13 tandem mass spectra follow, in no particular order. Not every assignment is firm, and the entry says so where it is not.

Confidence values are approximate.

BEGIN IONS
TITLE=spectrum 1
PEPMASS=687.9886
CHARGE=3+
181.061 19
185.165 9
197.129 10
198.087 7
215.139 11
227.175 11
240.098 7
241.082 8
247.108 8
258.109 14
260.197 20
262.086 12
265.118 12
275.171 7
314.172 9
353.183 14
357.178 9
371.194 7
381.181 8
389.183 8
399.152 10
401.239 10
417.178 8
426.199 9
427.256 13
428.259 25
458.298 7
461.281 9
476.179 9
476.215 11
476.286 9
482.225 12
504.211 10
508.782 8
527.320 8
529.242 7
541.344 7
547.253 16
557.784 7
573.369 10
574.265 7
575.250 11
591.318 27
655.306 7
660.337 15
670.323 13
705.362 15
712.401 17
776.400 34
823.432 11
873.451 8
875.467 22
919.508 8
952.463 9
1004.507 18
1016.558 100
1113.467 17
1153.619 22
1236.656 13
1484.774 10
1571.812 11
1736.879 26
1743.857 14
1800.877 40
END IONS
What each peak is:
| m/z | ion |
|---|---|
| 573.369 | y5 |
| 919.508 | y8 |
| 1016.558 | y9 |
| 508.782 | y9 2+ |
| 1153.619 | y10 |
| 1484.774 | y13 |
| 1571.812 | y14 |
| 1743.857 | y16 |
| 1800.877 | y17 |
| 262.086 | b2 |
| 1236.656 | y11-CH4SO |
| 1736.879 | y17-CH4SO |
| 198.087 | b2-CH4SO |
Putative peptide: NM[Oxidation]GGDSAIM[Oxidation]HPSQMVISVR
P(correct): 0.90

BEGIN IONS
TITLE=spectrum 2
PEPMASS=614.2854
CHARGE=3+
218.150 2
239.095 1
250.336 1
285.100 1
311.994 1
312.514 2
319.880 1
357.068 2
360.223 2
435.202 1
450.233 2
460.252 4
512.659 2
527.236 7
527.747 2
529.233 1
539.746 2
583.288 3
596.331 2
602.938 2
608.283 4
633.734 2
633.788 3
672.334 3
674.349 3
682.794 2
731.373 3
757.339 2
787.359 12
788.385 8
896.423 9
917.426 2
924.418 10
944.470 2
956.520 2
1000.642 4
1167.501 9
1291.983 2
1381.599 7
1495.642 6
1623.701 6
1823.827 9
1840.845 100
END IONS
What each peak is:
| m/z | ion |
|---|---|
| 218.150 | y2 |
| 460.252 | y4 |
| 674.349 | y6 |
| 788.385 | y7 |
| 917.426 | y8 |
| 527.747 | y9 2+ |
| 672.334 | b6 |
| 787.359 | b7 |
| 924.418 | b8 |
| 527.236 | b9 2+ |
| 1167.501 | b10 |
| 633.788 | b11 2+ |
| 1381.599 | b12 |
| 1495.642 | b13 |
| 1623.701 | b14 |
| 682.794 | b12-NH3 2+ |
| 896.423 | a8 |
| 608.283 | precursor-H2O 3+ |
| 1840.845 | precursor |
Putative peptide: SRGEIEDHENVDNQAK
P(correct): 0.99

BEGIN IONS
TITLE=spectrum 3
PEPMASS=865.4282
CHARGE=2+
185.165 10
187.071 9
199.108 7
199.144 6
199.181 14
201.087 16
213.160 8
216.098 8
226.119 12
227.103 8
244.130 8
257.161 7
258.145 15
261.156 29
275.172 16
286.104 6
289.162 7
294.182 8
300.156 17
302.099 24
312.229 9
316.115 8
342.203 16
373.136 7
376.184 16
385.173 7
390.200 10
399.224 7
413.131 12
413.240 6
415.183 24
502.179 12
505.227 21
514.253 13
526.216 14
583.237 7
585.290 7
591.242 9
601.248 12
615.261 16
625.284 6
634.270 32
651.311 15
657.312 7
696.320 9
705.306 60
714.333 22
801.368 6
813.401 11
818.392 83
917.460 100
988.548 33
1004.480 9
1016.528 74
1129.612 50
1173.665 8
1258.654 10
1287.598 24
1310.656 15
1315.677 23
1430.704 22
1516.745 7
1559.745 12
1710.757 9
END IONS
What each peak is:
| m/z | ion |
|---|---|
| 261.156 | y2 |
| 376.184 | y3 |
| 505.227 | y4 |
| 634.270 | y5 |
| 705.306 | y6 |
| 818.392 | y7 |
| 917.460 | y8 |
| 1016.528 | y9 |
| 1129.612 | y10 |
| 1258.654 | y11 |
| 1315.677 | y12 |
| 1430.704 | y13 |
| 1559.745 | y14 |
| 300.156 | b3 |
| 415.183 | b4 |
| 601.248 | b6 |
| 714.333 | b7 |
| 813.401 | b8 |
| 244.130 | y2-NH3 |
| 801.368 | y7-NH3 |
| 583.237 | b6-H2O |
| 696.320 | b7-H2O |
| 185.165 | int(LV-CO) |
| 187.071 | int(GE) |
| 199.144 | int(VV) |
| 201.087 | int(AE) |
| 213.160 | int(LV) |
| 302.099 | int(EDG) |
| 312.229 | int(LVV) |
| 316.115 | int(AED) |
| 342.203 | int(ELV) |
| 373.136 | int(AEDG) |
| 399.224 | int(GELV) |
| 413.240 | int(VLAE) |
Putative peptide: VAEDGELVVLAEEDNK
P(correct): 0.99

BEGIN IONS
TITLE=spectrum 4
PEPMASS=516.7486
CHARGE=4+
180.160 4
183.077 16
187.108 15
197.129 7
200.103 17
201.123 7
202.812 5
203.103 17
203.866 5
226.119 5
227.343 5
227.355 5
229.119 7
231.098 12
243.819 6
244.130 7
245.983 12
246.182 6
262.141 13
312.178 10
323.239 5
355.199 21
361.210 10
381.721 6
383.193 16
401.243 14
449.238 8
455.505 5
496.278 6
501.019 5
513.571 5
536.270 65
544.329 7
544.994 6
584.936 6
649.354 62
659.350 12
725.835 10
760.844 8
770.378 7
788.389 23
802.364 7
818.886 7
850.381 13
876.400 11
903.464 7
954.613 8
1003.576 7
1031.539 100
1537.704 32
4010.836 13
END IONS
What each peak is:
| m/z | ion |
|---|---|
| 262.141 | y2 |
| 361.210 | y3 |
| 850.381 | y8 |
| 725.835 | y13 2+ |
| 1537.704 | y14 |
| 818.886 | y15 2+ |
| 876.400 | y16 2+ |
| 200.103 | b2 |
| 244.130 | y2-H2O |
| 760.844 | y14-NH3 2+ |
| 183.077 | b2-NH3 |
Putative peptide: AQLDVSNDKDKGSETDVDK
P(correct): 0.90

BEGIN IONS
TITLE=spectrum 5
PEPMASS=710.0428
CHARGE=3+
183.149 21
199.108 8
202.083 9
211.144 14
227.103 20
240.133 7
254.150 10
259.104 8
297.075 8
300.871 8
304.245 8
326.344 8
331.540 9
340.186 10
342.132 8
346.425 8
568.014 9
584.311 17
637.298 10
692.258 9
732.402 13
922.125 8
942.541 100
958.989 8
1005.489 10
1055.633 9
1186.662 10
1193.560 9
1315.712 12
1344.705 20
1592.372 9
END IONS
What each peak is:
| m/z | ion |
|---|---|
| 732.402 | y6 |
| 942.541 | y8 |
| 1055.633 | y9 |
| 1186.662 | y10 |
| 1315.712 | y11 |
| 340.186 | int(EPL) |
| 584.311 | int(PLLEM) |
Putative peptide: SSWEPLLEMIPITFHLSK
P(correct): 0.90

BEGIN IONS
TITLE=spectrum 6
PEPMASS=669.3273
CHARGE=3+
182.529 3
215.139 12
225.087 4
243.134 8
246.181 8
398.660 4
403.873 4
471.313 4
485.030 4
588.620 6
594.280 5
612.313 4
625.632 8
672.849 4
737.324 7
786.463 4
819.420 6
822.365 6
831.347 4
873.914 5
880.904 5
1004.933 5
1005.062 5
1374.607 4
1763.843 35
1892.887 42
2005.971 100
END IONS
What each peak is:
| m/z | ion |
|---|---|
| 246.181 | y2 |
| 819.420 | y8 |
| 1763.843 | y16 |
| 588.620 | y16 3+ |
| 1892.887 | y17 |
| 243.134 | b2 |
| 594.280 | b10 2+ |
| 737.324 | b13 2+ |
| 880.904 | b16 2+ |
| 873.914 | y16-NH3 2+ |
| 822.365 | b15-H2O 2+ |
| 215.139 | a2 |
| 2005.971 | precursor |
Putative peptide: IEDKEREEGTGNDSTVVK
P(correct): 0.90

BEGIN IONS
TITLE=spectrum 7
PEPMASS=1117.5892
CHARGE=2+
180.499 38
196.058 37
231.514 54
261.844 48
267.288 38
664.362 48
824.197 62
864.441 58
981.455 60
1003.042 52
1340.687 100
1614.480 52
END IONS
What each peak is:
| m/z | ion |
|---|---|
| 981.455 | y9 |
| 1340.687 | y12 |
Putative peptide: DIPQDVILFVIGGVTYEEAR
P(correct): 0.60

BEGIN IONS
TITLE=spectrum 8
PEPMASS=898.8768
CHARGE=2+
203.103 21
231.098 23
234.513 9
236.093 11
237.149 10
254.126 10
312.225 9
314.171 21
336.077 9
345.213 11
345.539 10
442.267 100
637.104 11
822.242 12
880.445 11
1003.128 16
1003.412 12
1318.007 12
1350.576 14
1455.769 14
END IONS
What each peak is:
| m/z | ion |
|---|---|
| 345.213 | y3 |
| 442.267 | y4 |
| 1350.576 | y12 |
| 231.098 | b2 |
| 203.103 | a2 |
Putative peptide: TETDSGNNDEYEPPTK
P(correct): 0.90

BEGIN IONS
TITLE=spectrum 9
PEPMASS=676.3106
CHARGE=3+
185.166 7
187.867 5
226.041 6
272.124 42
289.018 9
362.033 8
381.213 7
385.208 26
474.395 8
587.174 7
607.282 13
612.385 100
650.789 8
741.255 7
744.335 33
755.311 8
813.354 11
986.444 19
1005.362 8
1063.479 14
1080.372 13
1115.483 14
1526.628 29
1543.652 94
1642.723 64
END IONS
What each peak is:
| m/z | ion |
|---|---|
| 607.282 | y6 |
| 744.335 | y7 |
| 986.444 | y9 |
| 1115.483 | y10 |
| 650.789 | y12 2+ |
| 1543.652 | y15 |
| 1642.723 | y16 |
| 272.124 | b3 |
| 385.208 | b4 |
| 1526.628 | y15-NH3 |
| 813.354 | y16-NH3 2+ |
Putative peptide: GDVLVGGENAENQHNSSSGR
P(correct): 0.90

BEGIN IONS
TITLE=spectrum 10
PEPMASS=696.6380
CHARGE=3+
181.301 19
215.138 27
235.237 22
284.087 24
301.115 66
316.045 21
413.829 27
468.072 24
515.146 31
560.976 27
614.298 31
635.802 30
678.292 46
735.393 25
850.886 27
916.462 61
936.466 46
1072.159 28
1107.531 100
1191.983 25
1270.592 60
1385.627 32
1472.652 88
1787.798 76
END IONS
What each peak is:
| m/z | ion |
|---|---|
| 735.393 | y6 |
| 936.466 | y8 |
| 1107.531 | y10 |
| 1270.592 | y11 |
| 635.802 | y11 2+ |
| 1385.627 | y12 |
| 1472.652 | y13 |
| 850.886 | y15 2+ |
| 1787.798 | y16 |
| 301.115 | b3 |
| 284.087 | b3-NH3 |
Putative peptide: NGESDLSDYGNSNTEETKK
P(correct): 0.90

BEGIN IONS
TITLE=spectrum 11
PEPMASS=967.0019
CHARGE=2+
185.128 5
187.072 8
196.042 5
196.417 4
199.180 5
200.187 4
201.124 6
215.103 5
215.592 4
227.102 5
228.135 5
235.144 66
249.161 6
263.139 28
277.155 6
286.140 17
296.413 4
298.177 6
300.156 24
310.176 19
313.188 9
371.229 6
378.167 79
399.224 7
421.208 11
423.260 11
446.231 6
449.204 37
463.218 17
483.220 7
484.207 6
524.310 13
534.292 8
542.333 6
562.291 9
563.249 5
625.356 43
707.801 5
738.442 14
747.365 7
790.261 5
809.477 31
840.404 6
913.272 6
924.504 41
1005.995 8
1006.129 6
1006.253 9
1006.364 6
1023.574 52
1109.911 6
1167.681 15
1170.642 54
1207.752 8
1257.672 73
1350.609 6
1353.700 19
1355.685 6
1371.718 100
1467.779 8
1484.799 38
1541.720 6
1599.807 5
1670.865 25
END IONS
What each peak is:
| m/z | ion |
|---|---|
| 310.176 | y2 |
| 423.260 | y3 |
| 524.310 | y4 |
| 625.356 | y5 |
| 738.442 | y6 |
| 809.477 | y7 |
| 924.504 | y8 |
| 1023.574 | y9 |
| 1170.642 | y10 |
| 1257.672 | y11 |
| 1371.718 | y12 |
| 1484.799 | y13 |
| 1670.865 | y15 |
| 263.139 | b2 |
| 378.167 | b3 |
| 449.204 | b4 |
| 562.291 | b5 |
| 1353.700 | y12-H2O |
| 1467.779 | y13-NH3 |
| 235.144 | a2 |
| 421.208 | a4 |
| 534.292 | a5 |
| 185.128 | int(AL) |
| 187.072 | int(DA) |
| 215.103 | int(VD) |
| 228.135 | int(LN) |
| 249.161 | int(LY-CO) |
| 277.155 | int(LY) |
| 286.140 | int(VDA) |
| 300.156 | int(DAL) |
| 399.224 | int(VDAL) |
Putative peptide: YVDALNSFVDAITTLYK
P(correct): 0.99

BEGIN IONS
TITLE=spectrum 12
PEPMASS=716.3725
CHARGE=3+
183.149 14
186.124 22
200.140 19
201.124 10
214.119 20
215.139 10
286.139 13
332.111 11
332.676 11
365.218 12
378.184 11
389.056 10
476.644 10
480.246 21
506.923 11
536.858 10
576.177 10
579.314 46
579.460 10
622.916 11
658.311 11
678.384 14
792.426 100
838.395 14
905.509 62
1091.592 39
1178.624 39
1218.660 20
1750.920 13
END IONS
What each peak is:
| m/z | ion |
|---|---|
| 365.218 | y3 |
| 480.246 | y4 |
| 579.314 | y5 |
| 678.384 | y6 |
| 792.426 | y7 |
| 905.509 | y8 |
| 1091.592 | y9 |
| 1178.624 | y10 |
| 838.395 | b9-H2O |
| 186.124 | int(NV-CO) |
| 201.124 | int(VT) |
| 214.119 | int(NV) |
| 286.139 | int(VDA) |
| 332.111 | int(TDD) |
Putative peptide: GVTDDTGPLLSWINVVDAFK
P(correct): 0.90

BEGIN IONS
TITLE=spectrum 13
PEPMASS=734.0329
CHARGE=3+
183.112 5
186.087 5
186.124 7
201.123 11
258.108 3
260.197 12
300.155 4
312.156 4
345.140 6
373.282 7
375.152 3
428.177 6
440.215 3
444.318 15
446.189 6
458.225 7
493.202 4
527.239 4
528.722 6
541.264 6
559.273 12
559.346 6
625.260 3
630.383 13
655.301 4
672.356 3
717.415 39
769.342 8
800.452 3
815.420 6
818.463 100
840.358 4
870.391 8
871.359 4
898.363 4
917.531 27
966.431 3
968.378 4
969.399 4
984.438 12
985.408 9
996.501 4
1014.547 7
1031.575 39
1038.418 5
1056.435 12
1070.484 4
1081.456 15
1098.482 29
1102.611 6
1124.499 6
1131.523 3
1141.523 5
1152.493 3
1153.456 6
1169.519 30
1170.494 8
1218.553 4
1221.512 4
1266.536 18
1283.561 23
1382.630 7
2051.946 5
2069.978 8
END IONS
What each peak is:
| m/z | ion |
|---|---|
| 260.197 | y2 |
| 373.282 | y3 |
| 444.318 | y4 |
| 559.346 | y5 |
| 630.383 | y6 |
| 717.415 | y7 |
| 818.463 | y8 |
| 917.531 | y9 |
| 1031.575 | y10 |
| 1102.611 | y11 |
| 201.123 | b2 |
| 655.301 | b6 |
| 769.342 | b7 |
| 870.391 | b8 |
| 984.438 | b9 |
| 1098.482 | b10 |
| 1169.519 | b11 |
| 1283.561 | b12 |
| 1382.630 | b13 |
| 800.452 | y8-H2O |
| 1014.547 | y10-NH3 |
| 2069.978 | y20-NH3 |
| 183.112 | b2-H2O |
| 312.156 | b3-H2O |
| 966.431 | b9-H2O |
| 1081.456 | b10-NH3 |
| 1152.493 | b11-NH3 |
| 1266.536 | b12-NH3 |
| 1070.484 | a10 |
| 1141.523 | a11 |
| 186.087 | int(NA) |
| 258.108 | int(ADA) |
| 300.155 | int(DAL) |
| 345.140 | int(SADA) |
| 375.152 | int(TSAD) |
Putative peptide: ISESTHNTNNANVTSADALIK
P(correct): 0.99

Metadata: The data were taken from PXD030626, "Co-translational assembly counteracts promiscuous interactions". Taxon: Saccharomyces cerevisiae. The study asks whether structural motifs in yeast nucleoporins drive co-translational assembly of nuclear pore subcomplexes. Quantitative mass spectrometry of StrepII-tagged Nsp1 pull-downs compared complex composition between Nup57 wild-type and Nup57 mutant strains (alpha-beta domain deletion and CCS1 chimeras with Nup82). The enzyme used for digestion was trypsin. The data come from Orbitrap Fusion Lumos. Peaks come from MaxQuant's processed lists, in which most multiply charged fragments are given as 1+.